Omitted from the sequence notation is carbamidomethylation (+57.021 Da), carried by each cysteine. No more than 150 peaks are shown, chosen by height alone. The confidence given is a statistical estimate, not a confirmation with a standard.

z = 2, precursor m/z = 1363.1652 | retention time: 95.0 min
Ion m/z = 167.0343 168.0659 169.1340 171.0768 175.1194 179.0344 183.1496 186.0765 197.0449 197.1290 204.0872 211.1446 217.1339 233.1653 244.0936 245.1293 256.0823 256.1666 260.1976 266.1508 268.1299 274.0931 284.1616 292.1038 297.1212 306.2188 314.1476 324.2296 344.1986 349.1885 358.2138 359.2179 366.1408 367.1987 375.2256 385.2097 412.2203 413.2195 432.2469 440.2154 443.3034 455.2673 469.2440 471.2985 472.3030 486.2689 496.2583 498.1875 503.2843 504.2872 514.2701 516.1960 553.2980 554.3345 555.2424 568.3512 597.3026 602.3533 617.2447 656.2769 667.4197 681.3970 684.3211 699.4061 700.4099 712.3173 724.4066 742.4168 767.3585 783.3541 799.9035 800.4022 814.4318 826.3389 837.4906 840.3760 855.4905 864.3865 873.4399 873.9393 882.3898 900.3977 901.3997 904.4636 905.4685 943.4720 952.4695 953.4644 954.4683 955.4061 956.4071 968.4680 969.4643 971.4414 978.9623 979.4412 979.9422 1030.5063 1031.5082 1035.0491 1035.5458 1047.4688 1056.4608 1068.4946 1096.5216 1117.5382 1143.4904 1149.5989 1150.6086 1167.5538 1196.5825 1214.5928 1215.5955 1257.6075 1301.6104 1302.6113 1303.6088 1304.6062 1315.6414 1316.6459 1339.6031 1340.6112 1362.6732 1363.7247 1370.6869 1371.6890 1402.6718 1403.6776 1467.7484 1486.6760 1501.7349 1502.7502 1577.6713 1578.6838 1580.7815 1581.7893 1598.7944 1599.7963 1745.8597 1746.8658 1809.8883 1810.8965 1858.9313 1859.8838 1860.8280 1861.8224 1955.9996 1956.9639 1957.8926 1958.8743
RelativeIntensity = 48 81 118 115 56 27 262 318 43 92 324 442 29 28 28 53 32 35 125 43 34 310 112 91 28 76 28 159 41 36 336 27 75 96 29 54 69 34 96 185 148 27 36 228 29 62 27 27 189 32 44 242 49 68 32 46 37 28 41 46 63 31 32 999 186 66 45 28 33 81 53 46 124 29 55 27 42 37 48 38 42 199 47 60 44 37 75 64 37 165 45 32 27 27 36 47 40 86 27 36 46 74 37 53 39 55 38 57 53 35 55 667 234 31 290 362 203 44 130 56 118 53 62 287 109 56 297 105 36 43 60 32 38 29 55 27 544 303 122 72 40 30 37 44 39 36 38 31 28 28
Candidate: IPIFPVSTPSSEDPVAGDIK + O-linked sugar of composition HexNAc1Hex1NeuAc1 (+656.228 Da) (site open)
Match probability: 0.90
Precursor neutral mass: 2724.316 Da
Marked peaks: ox HexNAc-2H2O = 168.0659, internal PV-CO = 169.1340, a2 = 183.1496, ox HexNAc-H2O = 186.0765, internal PV = 197.1290, ox HexNAc = 204.0872, b2 = 211.1446, internal FP-CO = 217.1339, internal AGD = 244.0936, internal FP = 245.1293, y2 = 260.1976, internal PVS-H2O = 266.1508, ox NeuAc-H2O = 274.0931, internal PVS = 284.1616, ox NeuAc = 292.1038, b3-H2O = 306.2188, b3 = 324.2296, internal FPV = 344.1986, internal PIF = 358.2138, internal PIF iso1 = 359.2179, ox HexHexNAc = 366.1408, internal PVST = 385.2097, y4 = 432.2469, internal PVAGD = 440.2154, a4 = 443.3034, internal PIFP = 455.2673, b4 = 471.2985, b4 iso1 = 472.3030, y5 = 503.2843, y5 iso1 = 504.2872, internal PSSED = 516.1960, internal PVAGDI = 553.2980, internal PIFPV = 554.3345, b5 = 568.3512, b6 = 667.4197, y7-H2O = 681.3970, y7 = 699.4061, y7 iso1 = 700.4099, y16++ = 799.9035, y16++ iso1 = 800.4022, y8 = 814.4318, b8-H2O = 837.4906, y17++ = 873.4399, y17++ iso1 = 873.9393, y9 = 943.4720, y10 = 1030.5063, y10 iso1 = 1031.5082, Y0++ = 1035.0491, Y0++ iso1 = 1035.5458, y11 = 1117.5382, y12-H2O = 1196.5825, y12 = 1214.5928, y12 iso1 = 1215.5955, y13 = 1315.6414, y13 iso1 = 1316.6459, b13 = 1370.6869, b13 iso1 = 1371.6890, y14 = 1402.6718, y14 iso1 = 1403.6776, b14 = 1467.7484, y15 = 1501.7349, y15 iso1 = 1502.7502, y16-H2O = 1580.7815, y16-H2O iso1 = 1581.7893, y16 = 1598.7944, y16 iso1 = 1599.7963, y17 = 1745.8597, y17 iso1 = 1746.8658, b18 = 1809.8883, b18 iso1 = 1810.8965, y19 = 1955.9996

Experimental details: Species of origin: Homo sapiens. Experimental condition: material: decellularized lung tissue. The proteins were cleaved with trypsin. The mass spectrometer used was Orbitrap Fusion Lumos, with HCD as the fragmentation method.